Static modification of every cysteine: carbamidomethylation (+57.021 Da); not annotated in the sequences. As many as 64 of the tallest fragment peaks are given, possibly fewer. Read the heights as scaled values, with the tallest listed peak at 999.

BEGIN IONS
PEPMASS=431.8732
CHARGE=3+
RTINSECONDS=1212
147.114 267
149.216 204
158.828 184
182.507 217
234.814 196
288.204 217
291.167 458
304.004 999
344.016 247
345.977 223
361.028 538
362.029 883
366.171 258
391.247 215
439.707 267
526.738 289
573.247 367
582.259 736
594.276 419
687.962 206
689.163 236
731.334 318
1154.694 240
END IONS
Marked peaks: y1 147.11 | y3 291.17 | y7++ 366.17 | y8++ 439.71 | y10++ 526.74 | y11-NH3++ 582.26 | y6 594.28 | y7 731.33
Match: IQSSFHTSDSGK (secure)
Modifications: none
Calculated monoisotopic mass: 1292.5997 Da
Protein match: Carbonic anhydrase (ca9, A0A8N7TDP2)
Location: 289-300
Precursor neutral mass: 1292.598 Da
Order taken from the database: I1-Q2, T7-D9, S10-G11

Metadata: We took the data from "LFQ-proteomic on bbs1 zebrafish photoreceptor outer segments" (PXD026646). This sample is of Danio rerio origin. Experimental condition: material: photoreceptor outer segments (retina); genotype: bbs1 knockout; time: adult, 5 months; extract: sucrose gradient enriched outer segments. Peptides were generated by digestion with trypsin. Spectra from Q Exactive HF, fragmentation method HCD.